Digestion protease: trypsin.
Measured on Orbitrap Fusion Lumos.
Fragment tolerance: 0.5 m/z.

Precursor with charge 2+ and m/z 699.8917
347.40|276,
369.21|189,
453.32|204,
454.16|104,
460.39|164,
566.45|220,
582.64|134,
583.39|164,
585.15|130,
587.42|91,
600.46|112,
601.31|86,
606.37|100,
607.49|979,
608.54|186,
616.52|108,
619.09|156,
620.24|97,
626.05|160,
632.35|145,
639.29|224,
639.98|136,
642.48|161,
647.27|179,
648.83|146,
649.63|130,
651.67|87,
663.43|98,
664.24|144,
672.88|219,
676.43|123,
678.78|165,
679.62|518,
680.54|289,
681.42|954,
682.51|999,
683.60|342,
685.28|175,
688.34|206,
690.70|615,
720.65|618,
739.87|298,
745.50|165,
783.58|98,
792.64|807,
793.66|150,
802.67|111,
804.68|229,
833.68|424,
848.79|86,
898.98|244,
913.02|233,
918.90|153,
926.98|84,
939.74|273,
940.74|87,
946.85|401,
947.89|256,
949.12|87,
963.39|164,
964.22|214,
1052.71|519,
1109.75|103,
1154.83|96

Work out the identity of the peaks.
ion	m/z
y3	347.40
b6	453.32
y4	460.39
b7	566.45
y5	607.49
y5+i	608.54
b8	679.62
b8+i	680.54
p-H2O(2+)	690.70
y6	720.65
b9	792.64
b9+i	793.66
y7	833.68
b10	939.74
b10+i	940.74
y8	946.85
y8+i	947.89
b11	1052.71
b12	1109.75

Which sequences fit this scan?
(-17.03)-QGGGAVLLLFLGDR, probability 0.99